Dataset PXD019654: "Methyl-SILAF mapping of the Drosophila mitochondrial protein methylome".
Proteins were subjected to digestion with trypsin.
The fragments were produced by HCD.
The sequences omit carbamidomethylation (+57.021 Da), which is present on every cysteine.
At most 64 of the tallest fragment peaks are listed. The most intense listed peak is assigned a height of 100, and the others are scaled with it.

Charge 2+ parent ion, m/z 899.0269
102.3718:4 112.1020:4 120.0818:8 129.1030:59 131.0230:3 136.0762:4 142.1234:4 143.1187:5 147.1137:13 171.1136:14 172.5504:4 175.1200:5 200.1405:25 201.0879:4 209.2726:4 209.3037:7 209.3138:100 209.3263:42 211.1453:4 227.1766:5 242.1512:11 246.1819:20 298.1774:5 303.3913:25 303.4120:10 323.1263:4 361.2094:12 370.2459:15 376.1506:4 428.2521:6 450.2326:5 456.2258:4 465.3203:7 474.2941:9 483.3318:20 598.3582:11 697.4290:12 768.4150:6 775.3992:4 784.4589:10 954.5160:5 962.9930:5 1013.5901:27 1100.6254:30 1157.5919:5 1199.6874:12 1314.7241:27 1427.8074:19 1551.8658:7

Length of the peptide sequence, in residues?
Its length is 17 residues.

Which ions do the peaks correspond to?
147.1137: y1 +K | 246.1819: y2 +V | 361.2094: y3 +D | 474.2941: y4 +I | 1013.5901: y9 | 1100.6254: y10 +S | 1199.6874: y11 +V | 1314.7241: y12 +D | 1427.8074: y13 +L | 171.1136: b2 +VA | 242.1512: b3 +A | 370.2459: b4 +K | 483.3318: b5 +L | 598.3582: b6 +D | 697.4290: b7 +V | 784.4589: b8 +S | 1551.8658: b15 | 129.1030: y1-H2O | 465.3203: b5-H2O | 143.1187: a2 | 200.1405: internal AK | 211.1453: internal PI | 227.1766: internal II | 298.1774: internal SPI | 428.2521: internal AKLD

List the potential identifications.
#1 VAAKLDVSPISEIIDVK - secure, 99%

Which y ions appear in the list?
y1, y2, y3, y4, y9, y10, y11, y12 and y13.

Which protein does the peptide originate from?
LD07532p (wal, Q7KLW5), residues 132 to 148.

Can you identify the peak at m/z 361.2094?
That peak, m/z 361.2094, is y3: the last 3 residues (DVK), charge 1+.

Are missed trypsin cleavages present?
Yes: after K4 (1 in all).